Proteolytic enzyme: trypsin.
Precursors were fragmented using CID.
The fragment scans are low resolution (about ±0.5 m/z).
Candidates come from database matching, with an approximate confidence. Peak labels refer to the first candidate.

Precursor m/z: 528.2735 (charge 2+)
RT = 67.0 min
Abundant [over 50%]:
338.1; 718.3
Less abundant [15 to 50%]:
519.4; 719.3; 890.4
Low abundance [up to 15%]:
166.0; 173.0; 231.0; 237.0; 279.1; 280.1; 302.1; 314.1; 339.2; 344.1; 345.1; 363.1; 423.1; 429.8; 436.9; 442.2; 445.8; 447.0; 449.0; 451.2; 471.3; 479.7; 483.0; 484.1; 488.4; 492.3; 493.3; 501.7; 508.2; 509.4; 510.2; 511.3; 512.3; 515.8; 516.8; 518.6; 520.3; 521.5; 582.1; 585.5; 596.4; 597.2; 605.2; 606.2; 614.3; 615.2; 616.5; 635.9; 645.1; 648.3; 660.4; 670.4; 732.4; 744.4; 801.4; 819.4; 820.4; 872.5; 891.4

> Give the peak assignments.
y1 (166.0), y2 (237.0), y3 (338.1), y4 (451.2), y5 (614.3), b3 (314.1), b4 (442.2), b5 (605.2), b6 (718.3), b7 (819.4), b8 (890.4), b7-H2O (801.4), b8-H2O (872.5), precursor-H2O 2+ (519.4), b5 isotope (606.2), y5 isotope (615.2), b6 isotope (719.3), b7 isotope (820.4), b8 isotope (891.4)

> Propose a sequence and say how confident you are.
- IAEQYITAF [0.99]

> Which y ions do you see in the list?
y1, y2, y3, y4 and y5.